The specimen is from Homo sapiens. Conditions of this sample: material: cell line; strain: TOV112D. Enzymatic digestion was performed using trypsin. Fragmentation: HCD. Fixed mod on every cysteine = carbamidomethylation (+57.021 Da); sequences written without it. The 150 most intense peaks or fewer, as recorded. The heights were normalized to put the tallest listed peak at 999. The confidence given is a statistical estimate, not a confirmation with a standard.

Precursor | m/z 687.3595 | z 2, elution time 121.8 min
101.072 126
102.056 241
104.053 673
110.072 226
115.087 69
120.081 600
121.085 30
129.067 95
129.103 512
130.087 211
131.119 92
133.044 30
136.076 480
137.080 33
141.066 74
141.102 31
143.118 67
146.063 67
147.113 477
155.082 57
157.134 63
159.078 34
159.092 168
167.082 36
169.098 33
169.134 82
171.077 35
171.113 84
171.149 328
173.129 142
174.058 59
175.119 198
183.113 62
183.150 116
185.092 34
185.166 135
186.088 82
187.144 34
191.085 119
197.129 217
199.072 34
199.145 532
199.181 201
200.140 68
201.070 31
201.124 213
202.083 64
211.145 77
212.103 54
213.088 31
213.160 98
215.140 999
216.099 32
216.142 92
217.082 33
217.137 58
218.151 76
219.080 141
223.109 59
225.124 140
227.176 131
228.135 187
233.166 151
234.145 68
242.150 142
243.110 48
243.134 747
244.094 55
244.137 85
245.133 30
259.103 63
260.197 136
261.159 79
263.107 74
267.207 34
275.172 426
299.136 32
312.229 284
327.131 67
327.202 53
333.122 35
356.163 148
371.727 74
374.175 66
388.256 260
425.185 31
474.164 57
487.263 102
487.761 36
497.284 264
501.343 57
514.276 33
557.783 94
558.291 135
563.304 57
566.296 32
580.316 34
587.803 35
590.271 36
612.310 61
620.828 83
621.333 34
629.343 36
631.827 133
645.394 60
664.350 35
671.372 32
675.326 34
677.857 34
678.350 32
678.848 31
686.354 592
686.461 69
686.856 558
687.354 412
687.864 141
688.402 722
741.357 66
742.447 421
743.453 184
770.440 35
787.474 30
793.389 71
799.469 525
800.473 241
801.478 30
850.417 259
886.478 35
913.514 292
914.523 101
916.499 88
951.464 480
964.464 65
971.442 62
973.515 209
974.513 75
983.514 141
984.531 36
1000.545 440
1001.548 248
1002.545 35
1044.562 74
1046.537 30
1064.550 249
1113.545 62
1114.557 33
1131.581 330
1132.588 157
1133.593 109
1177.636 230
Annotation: y(1) +K at 147.113 | y(2) +A at 218.151 | y(3) +G at 275.172 | y(4) +I at 388.256 | y(5) +I at 501.343 | y(7) +GS at 645.394 | y(8) +P at 742.447 | y(8) 2+ at 371.727 | y(9) +G at 799.469 | y(10) +N at 913.514 | y(11) +S at 1000.545 | y(12) +M at 1131.581 | y(12) 2+ at 566.296 | b(2) +EL at 243.134 | b(3) +M at 374.175 | y(1)-H2O at 129.103 | y(1)-NH3 at 130.087 | y(2)-H2O at 200.140 | y(2)-NH3 at 201.124 | y(11)-NH3 at 983.514 | y(12)-NH3 2+ at 557.783 | b(2)-H2O at 225.124 | b(3)-H2O at 356.163 | a(1) at 102.056 | a(2) at 215.140 | p-H2O 2+ at 678.350 | GA-CO internal at 101.072 | GA internal at 129.067 | IG-CO internal at 143.118 | GP internal at 155.082 | IG internal at 171.113 | MS-CO internal at 191.085 | II-CO internal at 199.181 | MS-H2O internal at 201.070 | SN internal at 202.083 | GPG internal at 212.103 | LM-CO internal at 217.137 | MS internal at 219.080 | II internal at 227.176 | IGA internal at 242.150 | LM internal at 245.133 | SNG internal at 259.103 | GPGS internal at 299.136 | MSN internal at 333.122 | M immonium at 104.053 | a(2) 13C at 216.142 | b(2) 13C at 244.137 | p-H2O 2+ 13C at 678.848 | y(8) 13C at 743.453 | y(9) 13C at 800.473 | y(9) 13C2 at 801.478 | y(10) 13C at 914.523 | y(11) 13C at 1001.548 | y(11) 13C2 at 1002.545 | y(12) 13C at 1132.588 | y(12) 13C2 at 1133.593
Putative peptide: ELMSNGPGSIIGAK [0.99]
Chemical formula: C58H100N16O20S; Precursor mass error: +1.7 ppm; Share of listed intensity explained: 48%; Bonds covered: 11 of 13; Organism: Homo sapiens; Stretches of unproven order: E1-L2, G8-S9